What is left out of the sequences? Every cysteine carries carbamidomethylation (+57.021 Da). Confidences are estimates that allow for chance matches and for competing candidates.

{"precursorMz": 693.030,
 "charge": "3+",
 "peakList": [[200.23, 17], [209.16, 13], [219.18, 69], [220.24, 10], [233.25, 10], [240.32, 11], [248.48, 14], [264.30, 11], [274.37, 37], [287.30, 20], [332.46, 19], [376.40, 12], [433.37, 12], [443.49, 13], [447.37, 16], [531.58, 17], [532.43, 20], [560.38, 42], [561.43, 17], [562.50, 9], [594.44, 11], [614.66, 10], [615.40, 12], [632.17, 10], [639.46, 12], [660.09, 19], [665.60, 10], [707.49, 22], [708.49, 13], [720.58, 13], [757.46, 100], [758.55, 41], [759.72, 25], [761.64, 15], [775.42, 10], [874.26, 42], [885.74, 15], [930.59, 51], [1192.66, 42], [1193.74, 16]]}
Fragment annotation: 757.46 = y6; 219.18 = b2; 1192.66 = b10; 560.38 = b5; 758.55 = y6 M+1; 274.37 = y2; 707.49 = b6; 532.43 = a5; 447.37 = b4; 1193.74 = b10 M+1; 708.49 = b6 M+1; 443.49 = y7^2+
Sequences that fit: {"AFLDLFWDIAKPEQEVR": "very strong"}
Chemical formula: C98H145N23O27 | Monoisotopic mass: 2076.0680 Da | Explained intensity: 49% | Bond coverage: 7 of 16 | Source protein: MYB binding protein 1a (MYBBP1A, A0A8V1AI99) | Species: Gallus gallus

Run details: The sample comes from Gallus gallus. Enzyme: trypsin. Which instrument? LTQ Orbitrap Velos. Fragment m/z values are accurate only to about 0.5.